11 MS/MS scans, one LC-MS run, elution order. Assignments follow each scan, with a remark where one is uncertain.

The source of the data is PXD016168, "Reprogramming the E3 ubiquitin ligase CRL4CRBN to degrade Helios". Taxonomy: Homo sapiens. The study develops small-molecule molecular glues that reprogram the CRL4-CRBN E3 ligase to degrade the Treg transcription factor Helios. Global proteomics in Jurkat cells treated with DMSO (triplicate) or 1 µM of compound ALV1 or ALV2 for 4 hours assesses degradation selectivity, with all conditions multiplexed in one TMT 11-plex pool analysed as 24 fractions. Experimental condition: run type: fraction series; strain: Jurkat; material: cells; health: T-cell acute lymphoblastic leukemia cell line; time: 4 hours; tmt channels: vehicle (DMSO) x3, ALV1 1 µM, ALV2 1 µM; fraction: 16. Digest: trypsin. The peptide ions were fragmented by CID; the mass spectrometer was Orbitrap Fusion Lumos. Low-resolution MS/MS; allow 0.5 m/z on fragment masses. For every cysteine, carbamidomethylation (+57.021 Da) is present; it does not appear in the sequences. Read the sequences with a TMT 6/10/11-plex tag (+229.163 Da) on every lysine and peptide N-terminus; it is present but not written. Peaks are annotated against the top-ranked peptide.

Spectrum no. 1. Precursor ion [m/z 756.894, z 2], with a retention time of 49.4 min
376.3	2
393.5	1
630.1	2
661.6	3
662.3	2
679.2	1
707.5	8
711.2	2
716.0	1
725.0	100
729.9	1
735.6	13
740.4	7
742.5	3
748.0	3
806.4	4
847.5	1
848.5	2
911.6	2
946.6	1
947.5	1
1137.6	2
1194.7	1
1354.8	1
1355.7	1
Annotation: y1 376.3, y4 707.5, b5 806.4, b8 1137.6, prec-H2O(2+) 748.0
Candidates, best first: {"GFDQEMAEK": 0.50, "GM(ox)GSLDAMEK": 0.10, "other": 0.40}

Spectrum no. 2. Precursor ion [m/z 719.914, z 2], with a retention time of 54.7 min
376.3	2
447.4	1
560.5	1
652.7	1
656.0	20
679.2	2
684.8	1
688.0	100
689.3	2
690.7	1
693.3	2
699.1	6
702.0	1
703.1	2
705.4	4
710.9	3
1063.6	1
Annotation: y1 376.3, y2 447.4, b7 1063.6, prec-H2O(2+) 710.9
Candidates, best first: {"LM(ox)LQM(ox)NAK": 0.65, "RGEFCIAK": 0.10, "other": 0.25}

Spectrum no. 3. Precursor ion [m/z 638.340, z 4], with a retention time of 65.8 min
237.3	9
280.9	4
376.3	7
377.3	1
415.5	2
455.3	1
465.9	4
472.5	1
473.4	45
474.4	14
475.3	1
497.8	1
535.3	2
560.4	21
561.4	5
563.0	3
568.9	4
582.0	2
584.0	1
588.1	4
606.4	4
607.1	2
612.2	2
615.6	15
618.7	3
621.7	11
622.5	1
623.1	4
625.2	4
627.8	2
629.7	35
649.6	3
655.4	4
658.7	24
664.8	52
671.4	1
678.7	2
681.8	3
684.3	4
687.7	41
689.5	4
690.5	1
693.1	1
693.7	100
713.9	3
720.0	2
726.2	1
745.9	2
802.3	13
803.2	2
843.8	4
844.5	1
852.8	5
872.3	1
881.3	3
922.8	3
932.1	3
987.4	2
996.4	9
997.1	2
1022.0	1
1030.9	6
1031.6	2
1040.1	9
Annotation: y1 376.3, y2 473.4, y2(2+) 237.3, y3 560.4, y3(2+) 280.9, y4 689.5, b12(2+) 802.3, b15(3+) 621.7, b16(2+) 996.4, b16(3+) 664.8, b17(3+) 693.7, b4-H2O 655.4, b16-H2O(3+) or b16-NH3(3+) 658.7, y1+i 377.3, y2+i 474.4, y3+i 561.4, y4+i 690.5
Candidates, best first: {"WAVSEVQHHDAITGTESPK": 0.99}
Molecular formula: C107[13C]8H178N28[15N]2O35; Calculated monoisotopic mass: 2549.3280 Da; Cleavages seen: 5 of 18; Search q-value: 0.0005; Source protein: Epididymis-specific alpha-mannosidase (MAN2B2, Q9Y2E5); Location: 412-430

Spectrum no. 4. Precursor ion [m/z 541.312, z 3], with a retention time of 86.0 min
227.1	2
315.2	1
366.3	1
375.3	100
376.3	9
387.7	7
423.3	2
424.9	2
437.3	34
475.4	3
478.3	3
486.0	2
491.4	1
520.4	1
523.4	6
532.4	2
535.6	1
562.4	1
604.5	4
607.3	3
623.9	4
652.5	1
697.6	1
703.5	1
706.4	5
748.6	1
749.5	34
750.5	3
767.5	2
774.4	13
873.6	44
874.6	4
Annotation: y1 376.3, y2 523.4, y4 749.5, y4(2+) 375.3, y5(2+) 424.9, b6 774.4, b6(2+) 387.7, b7 873.6, b7(2+) 437.3, b10(2+) 623.9, y4+i 750.5, b7+i 874.6
Candidates, best first: {"VESTGAVPEFK": 0.99}
Molecular formula: C68[13C]8H122N14[15N]2O22; Calculated monoisotopic mass: 1620.9129 Da; Cleavages seen: 4 of 10; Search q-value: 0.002; Source protein: Hydroxysteroid dehydrogenase-like protein 2 (HSDL2, Q6YN16); Location: 285-295

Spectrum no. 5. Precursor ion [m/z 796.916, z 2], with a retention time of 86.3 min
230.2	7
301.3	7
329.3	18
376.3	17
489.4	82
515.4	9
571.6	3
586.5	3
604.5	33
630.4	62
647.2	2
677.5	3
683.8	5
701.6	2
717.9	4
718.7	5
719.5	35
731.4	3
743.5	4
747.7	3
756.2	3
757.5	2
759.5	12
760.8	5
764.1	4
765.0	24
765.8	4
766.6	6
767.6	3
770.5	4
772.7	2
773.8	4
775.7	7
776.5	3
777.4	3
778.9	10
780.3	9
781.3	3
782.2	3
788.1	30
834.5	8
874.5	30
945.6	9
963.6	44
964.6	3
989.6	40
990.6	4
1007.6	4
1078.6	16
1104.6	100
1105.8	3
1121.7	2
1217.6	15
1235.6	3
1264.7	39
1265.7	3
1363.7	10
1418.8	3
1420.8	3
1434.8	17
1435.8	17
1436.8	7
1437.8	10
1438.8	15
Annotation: y1 376.3, y2 489.4, y3 604.5, y4 719.5, y5 834.5, y6 963.6, y7 1078.6, y8 1264.7, b1 329.3, b2 515.4, b3 630.4, b4 759.5, b5 874.5, b6 989.6, b7 1104.6, b8 1217.6, y3-H2O 586.5, y4-H2O 701.6, y6-H2O 945.6, a1 301.3, prec-H2O(2+) 788.1, y6+i 964.6, b6+i 990.6, b7+i 1105.8, y8+i 1265.7
Candidates, best first: {"VWDEDDDIK": 0.99}
Molecular formula: C65[13C]8H111N13[15N]2O24; Calculated monoisotopic mass: 1591.8135 Da; Cleavages seen: 8 of 8; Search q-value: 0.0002

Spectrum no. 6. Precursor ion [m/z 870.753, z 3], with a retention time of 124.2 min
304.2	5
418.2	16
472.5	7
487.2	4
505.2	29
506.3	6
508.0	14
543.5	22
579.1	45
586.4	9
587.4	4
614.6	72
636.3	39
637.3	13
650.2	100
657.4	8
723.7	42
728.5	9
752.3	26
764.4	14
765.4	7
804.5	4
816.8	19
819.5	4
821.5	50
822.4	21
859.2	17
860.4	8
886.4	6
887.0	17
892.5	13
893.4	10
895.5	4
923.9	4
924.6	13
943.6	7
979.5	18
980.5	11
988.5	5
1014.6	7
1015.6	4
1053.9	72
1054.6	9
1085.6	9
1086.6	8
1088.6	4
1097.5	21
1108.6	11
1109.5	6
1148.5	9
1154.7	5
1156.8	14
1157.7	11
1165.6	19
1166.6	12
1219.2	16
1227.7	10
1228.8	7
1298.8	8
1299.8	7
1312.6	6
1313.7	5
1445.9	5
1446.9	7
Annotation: y2 304.2, y3 418.2, y4 505.2, y5 636.3, y6 764.4, y7 821.5, y8 892.5, y9 979.5, y10 1108.6, y11 1165.6, y12 1312.6, b4 586.4, b5 657.4, b6 728.5, b9 943.6, b10 1014.6, b10(2+) 508.0, b11 1085.6, b11(2+) 543.5, b12 1156.8, b12(2+) 579.1, b13 1227.7, b13(2+) 614.6, b14 1298.8, b14(2+) 650.2, b15 1445.9, b15(2+) 723.7, b16(2+) 752.3, b17(2+) 816.8, b19(2+) 895.5, b20(2+) 923.9, b22(2+) 1053.9, y7-NH3 804.5, y11-NH3 1148.5, y4+i 506.3, b4+i 587.4, y5+i 637.3, y6+i 765.4, y7+i 822.4, y9+i 980.5, b10+i 1015.6, y10+i 1109.5, b12+i 1157.7, y11+i 1166.6, b13+i 1228.8, b14+i 1299.8, y12+i 1313.7
Candidates, best first: {"GEAVAASGAAAAAAFGESAGQMSNER": 0.99}
Molecular formula: C104[13C]4H173N32[15N]O40S; Calculated monoisotopic mass: 2609.2343 Da; Cleavages seen: 19 of 25; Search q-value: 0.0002; Source protein: Protein FAM177A1 (FAM177A1, Q8N128); Location: 12-37

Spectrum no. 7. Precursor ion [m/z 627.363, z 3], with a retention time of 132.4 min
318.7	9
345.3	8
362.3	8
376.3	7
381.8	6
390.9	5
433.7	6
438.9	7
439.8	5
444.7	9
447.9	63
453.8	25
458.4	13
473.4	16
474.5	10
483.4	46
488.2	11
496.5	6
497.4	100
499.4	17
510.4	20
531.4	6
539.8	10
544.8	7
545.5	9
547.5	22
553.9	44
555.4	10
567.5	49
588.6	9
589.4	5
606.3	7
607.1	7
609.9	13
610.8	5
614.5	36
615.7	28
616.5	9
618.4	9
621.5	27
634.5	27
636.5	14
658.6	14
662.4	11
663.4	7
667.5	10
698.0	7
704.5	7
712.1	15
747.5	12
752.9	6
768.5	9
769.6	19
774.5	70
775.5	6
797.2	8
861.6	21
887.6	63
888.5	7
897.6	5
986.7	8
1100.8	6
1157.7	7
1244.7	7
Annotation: y3 345.3, y4 458.4, y6 614.5, y7 774.5, y8 887.6, y8(2+) 444.7, y9 986.7, y10 1100.8, y11 1157.7, y12 1244.7, b3 499.4, b4 636.5, b4(2+) 318.7, b5(2+) 362.3, b6(2+) 390.9, b7(2+) 447.9, b8(2+) 497.4, b9(2+) 553.9, b11(2+) 662.4, b12(2+) 712.1, b13(2+) 768.5, b14(2+) 797.2, b4-H2O 618.4, prec-H2O(3+) 621.5, y7+i 775.5, y8+i 888.5
Candidates, best first: {"VGIHSGNVLCGVIGLR": 0.99}
Molecular formula: C79[13C]4H143N24[15N]O22S; Calculated monoisotopic mass: 1879.0665 Da; Cleavages seen: 12 of 15; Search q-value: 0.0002; Source protein: Adenylate cyclase type 7 (ADCY7, P51828); Location: 373-388

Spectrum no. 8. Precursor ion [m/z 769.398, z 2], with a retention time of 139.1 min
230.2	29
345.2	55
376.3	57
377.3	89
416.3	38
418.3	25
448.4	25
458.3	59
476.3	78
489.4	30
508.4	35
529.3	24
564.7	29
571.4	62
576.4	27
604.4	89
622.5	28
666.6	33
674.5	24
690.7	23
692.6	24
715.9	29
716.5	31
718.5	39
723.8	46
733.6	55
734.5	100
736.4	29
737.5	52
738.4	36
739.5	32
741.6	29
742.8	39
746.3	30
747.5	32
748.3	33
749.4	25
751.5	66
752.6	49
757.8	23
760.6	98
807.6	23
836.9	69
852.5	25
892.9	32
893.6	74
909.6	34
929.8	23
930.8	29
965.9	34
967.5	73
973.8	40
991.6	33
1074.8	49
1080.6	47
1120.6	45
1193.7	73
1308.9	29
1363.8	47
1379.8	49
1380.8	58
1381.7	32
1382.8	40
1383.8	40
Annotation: y3 418.3, y7 967.5, y8 1080.6, y9 1193.7, b1 345.2, b2 458.3, b3 571.4, b4 718.5, b6 991.6, b7 1120.6, b9 1363.8, y4-H2O 529.3, prec-H2O(2+) 760.6
Candidates, best first: {"DLIFCLENER": 0.99}
Molecular formula: C64[13C]4H109N16[15N]O21S; Calculated monoisotopic mass: 1536.7809 Da; Cleavages seen: 7 of 9; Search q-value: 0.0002; Source protein: Transcription initiation factor TFIID subunit 4 (TAF4, O00268); Location: 1062-1071

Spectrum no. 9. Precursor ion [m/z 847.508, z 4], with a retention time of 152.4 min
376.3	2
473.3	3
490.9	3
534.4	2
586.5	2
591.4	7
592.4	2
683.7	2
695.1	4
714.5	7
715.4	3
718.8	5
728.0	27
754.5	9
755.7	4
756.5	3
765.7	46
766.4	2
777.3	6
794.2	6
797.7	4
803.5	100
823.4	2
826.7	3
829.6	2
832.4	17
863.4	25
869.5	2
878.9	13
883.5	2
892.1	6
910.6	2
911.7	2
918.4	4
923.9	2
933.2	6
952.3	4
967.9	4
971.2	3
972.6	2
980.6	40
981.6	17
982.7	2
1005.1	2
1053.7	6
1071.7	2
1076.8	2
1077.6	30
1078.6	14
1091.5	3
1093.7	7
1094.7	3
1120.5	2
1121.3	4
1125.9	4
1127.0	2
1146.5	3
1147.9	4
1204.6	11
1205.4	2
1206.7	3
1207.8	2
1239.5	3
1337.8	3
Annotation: y1 376.3, y3 534.4, y4 591.4, y5 754.5, y6 883.5, y7 980.6, y7(2+) 490.9, y8 1093.7, y9 1206.7, y11(2+) 832.4, y14(2+) 967.9, y15(2+) 1146.5, y17(2+) 1239.5, b3 473.3, b5 714.5, b7 910.6, b13(2+) 863.4, b16(2+) 1147.9, b16(3+) 765.7, b17(2+) 1204.6, b17(3+) 803.5, b19(3+) 878.9, y4+i 592.4, b5+i 715.4, y7+i 981.6, y8+i 1094.7, y9+i 1207.8
Candidates, best first: {"GGEIQPVSVKVGDKVLLPEYGGTK": 0.99}
Molecular formula: C143[13C]16H264N32[15N]4O43; Calculated monoisotopic mass: 3385.9996 Da; Cleavages seen: 14 of 23; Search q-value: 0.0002; Source protein: 10 kDa heat shock protein, mitochondrial (HSPE1, P61604); Location: 57-80

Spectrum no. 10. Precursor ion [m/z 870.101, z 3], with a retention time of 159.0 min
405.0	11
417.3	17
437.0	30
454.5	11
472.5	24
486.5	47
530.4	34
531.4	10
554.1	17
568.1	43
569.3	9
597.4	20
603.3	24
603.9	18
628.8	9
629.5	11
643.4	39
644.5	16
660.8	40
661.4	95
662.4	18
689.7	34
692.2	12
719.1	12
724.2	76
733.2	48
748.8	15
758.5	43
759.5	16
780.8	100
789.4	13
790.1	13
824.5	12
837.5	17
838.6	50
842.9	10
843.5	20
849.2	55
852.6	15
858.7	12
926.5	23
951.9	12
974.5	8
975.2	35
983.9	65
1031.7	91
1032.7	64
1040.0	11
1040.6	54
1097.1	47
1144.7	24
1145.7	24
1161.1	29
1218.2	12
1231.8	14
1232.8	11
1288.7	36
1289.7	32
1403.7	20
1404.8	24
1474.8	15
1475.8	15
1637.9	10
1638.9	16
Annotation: y3 417.3, y4 530.4, y5 643.4, y8 1031.7, y9 1144.7, y10 1231.8, y11 1288.7, y12 1403.7, y13 1474.8, y14 1637.9, b3 661.4, b5(2+) 437.0, b6(2+) 486.5, b7(2+) 568.1, b8(2+) 603.3, b9(2+) 660.8, b10(2+) 689.7, b11(2+) 733.2, b12(2+) 789.4, b15(2+) 983.9, b16(2+) 1040.0, b18(2+) 1161.1, y6 or b4 758.5, y4+i 531.4, y5+i 644.5, b3+i 662.4, y8+i 1032.7, y10+i 1232.8, y11+i 1289.7, y13+i 1475.8
Candidates, best first: {"M(ox)FHPNVYADGSICLDILQNR": 0.99}
Molecular formula: C111[13C]4H179N30[15N]O34S2; Calculated monoisotopic mass: 2607.2777 Da; Cleavages seen: 13 of 19; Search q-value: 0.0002

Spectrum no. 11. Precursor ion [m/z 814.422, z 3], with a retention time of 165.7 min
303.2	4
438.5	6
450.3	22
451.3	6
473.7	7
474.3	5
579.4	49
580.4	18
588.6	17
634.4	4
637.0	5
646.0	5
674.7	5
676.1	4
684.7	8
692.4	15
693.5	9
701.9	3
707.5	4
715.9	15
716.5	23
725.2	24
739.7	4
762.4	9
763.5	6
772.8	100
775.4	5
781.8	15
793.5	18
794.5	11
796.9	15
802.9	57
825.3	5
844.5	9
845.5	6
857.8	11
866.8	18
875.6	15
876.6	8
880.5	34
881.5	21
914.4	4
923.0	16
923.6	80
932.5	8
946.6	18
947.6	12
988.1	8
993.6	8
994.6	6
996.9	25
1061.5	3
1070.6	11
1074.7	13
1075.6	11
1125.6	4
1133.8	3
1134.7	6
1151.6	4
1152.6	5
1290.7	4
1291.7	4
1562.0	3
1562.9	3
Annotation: y2 303.2, y3 450.3, y4 579.4, y5 692.4, y6 793.5, y7 880.5, y8 993.6, y10 1151.6, y12(2+) 684.7, b3 634.4, b4 762.4, b5 875.6, b6 946.6, b7 1074.7, b8(2+) 588.6, b9 1290.7, b9(2+) 646.0, b10(2+) 674.7, b11(2+) 725.2, b12 1562.0, b12(2+) 781.8, b16(2+) 996.9, b9-H2O(2+) 637.0, b11-H2O(2+) 715.9, b12-H2O(2+) 772.8, b14-H2O(2+) 866.8, b15-H2O(2+) 923.0, y3+i 451.3, y4+i 580.4, y5+i 693.5, y6+i 794.5, b5+i 876.6, y7+i 881.5, b6+i 947.6, y8+i 994.6, b7+i 1075.6, b9+i 1291.7, b12+i 1562.9
Candidates, best first: {"FEQQLAQTDGTLSTLEFQR": 0.99}
Molecular formula: C104[13C]4H170N27[15N]O36; Calculated monoisotopic mass: 2440.2437 Da; Cleavages seen: 15 of 18; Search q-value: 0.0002; Source protein: Charged multivesicular body protein 4a (CHMP4A, Q9BY43); Location: 72-90